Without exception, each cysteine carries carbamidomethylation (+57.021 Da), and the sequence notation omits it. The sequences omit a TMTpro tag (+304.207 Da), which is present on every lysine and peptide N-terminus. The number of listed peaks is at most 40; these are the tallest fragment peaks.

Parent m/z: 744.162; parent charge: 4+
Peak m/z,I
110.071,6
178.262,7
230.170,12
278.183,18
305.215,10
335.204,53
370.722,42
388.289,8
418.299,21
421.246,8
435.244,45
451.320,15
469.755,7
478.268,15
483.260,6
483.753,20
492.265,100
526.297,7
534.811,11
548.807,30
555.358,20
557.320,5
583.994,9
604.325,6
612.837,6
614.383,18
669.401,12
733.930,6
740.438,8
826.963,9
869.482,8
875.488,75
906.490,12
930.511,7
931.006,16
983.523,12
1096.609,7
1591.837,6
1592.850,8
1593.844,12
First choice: IHNAENIQPGEQKYEYK
Match confidence: 0.99
PTMs: only the fixed ones
Matched intensity: 85%
From protein: Eukaryotic translation initiation factor 4 gamma 1 (Eif4g1, Q6NZJ6)
Observed mass: 2972.619 Da
Peak identities:
mz,ion
492.27,b6 2+
875.49,y9 2+
335.20,b3 2+
435.24,b5 2+
370.72,b4 2+
548.81,b7 2+
418.30,b1
483.75,b6-NH3 2+
555.36,b2
278.18,b2 2+
614.38,y2
931.01,y10-NH3 2+
451.32,y1
983.52,b6
906.49,y4
669.40,b3
305.22,cleaved tag
583.99,y9 3+
826.96,y8 2+
869.48,b5
740.44,b4
1096.61,b7
930.51,y10-H2O 2+
110.07,H immonium
733.93,y6 2+
612.84,b8 2+
483.26,b6-H2O 2+
604.33,b8-NH3 2+

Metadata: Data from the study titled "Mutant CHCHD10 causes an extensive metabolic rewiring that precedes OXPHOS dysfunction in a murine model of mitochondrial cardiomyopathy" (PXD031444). Sample source (organism): Mus musculus. Recorded for this sample: material: heart. enzyme=trypsin. Spectra were recorded on Orbitrap Fusion Lumos using HCD fragmentation.